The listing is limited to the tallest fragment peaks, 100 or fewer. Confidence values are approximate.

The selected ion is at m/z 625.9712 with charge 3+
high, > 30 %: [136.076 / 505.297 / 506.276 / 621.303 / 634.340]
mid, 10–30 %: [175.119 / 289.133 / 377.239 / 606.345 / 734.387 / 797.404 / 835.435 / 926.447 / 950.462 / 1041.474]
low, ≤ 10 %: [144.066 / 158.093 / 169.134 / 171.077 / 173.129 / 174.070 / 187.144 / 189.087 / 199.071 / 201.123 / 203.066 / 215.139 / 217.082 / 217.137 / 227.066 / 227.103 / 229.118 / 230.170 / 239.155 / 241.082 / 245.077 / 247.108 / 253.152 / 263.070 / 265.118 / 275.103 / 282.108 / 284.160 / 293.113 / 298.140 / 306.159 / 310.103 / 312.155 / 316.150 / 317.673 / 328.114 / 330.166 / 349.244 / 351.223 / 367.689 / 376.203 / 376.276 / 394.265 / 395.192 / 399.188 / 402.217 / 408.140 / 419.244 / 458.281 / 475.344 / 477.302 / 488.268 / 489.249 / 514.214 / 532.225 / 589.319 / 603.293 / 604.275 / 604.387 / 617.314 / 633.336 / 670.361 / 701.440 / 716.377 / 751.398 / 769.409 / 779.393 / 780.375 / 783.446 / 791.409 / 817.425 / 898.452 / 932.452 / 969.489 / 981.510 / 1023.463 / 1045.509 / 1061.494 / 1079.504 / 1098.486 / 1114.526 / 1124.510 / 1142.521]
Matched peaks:
| m/z | ion |
|---|---|
| 136.076 | imm. Y |
| 158.093 | y(1)-NH3 |
| 173.129 | int SI-CO |
| 175.119 | y(1) |
| 187.144 | int TL-CO |
| 189.087 | int DT-CO |
| 199.071 | int DT-H2O |
| 201.123 | int SI |
| 203.066 | int DS |
| 215.139 | int TL |
| 217.082 | int DT |
| 227.066 | int ED-H2O |
| 229.118 | int LD |
| 230.170 | cleaved tag |
| 245.077 | int ED |
| 265.118 | int EY-CO |
| 275.103 | int EY-H2O |
| 289.133 | y(2)-NH3 |
| 293.113 | int EY |
| 298.140 | int LDS-H2O |
| 306.159 | y(2) |
| 312.155 | int DTL-H2O |
| 316.150 | int LDS |
| 330.166 | int DTL |
| 349.244 | a(1) |
| 377.239 | b(1) |
| 402.217 | y(3)-NH3 |
| 408.140 | int YED |
| 419.244 | y(3) |
| 477.302 | a(2) |
| 488.268 | b(2)-NH3 |
| 489.249 | y(4)-NH3 |
| 505.297 | b(2) |
| 506.276 | y(4) |
| 603.293 | y(5)-H2O |
| 604.275 | y(5)-NH3 |
| 606.345 | a(3) |
| 617.314 | b(3)-NH3 |
| 621.303 | y(5) |
| 634.340 | b(3) |
| 716.377 | y(6)-H2O |
| 734.387 | y(6) |
| 769.409 | a(4) |
| 779.393 | b(4)-H2O |
| 780.375 | b(4)-NH3 |
| 797.404 | b(4) |
| 817.425 | y(7)-H2O |
| 835.435 | y(7) |
| 898.452 | a(5) |
| 926.447 | b(5) |
| 932.452 | y(8)-H2O |
| 950.462 | y(8) |
| 1023.463 | b(6)-H2O |
| 1041.474 | b(6) |
| 1061.494 | y(9)-H2O |
| 1079.504 | y(9) |
| 1114.526 | a(7) |
| 1124.510 | b(7)-H2O |
| 1142.521 | b(7) |
Peptide call: (tmt)-FQEYEDTLDSIMR
Reliability: firm, 99%
Modifications: a TMT 6/10/11-plex tag on the N-terminus | Elemental formula: C79[13C]4H127N18[15N]O28S | Precursor mass error: -0.3 ppm | Share of listed intensity explained: 88% | Protein: Muscle-specific protein 300 kDa (Msp300, M9MRD1) | Organism: Drosophila melanogaster | Precursor neutral mass: 1874.892 Da | Residues the ladder does not order: none

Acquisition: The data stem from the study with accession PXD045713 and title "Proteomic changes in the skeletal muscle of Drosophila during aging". The sample was taken from Drosophila melanogaster. Recorded for this sample: run type: fraction series; strain: w1118; material: thorax (skeletal muscle), male; mixed conditions: age 1 week and 8 weeks; fraction: 14. Proteolytic enzyme: trypsin. Fragmentation was carried out by HCD, with Orbitrap Fusion as the instrument.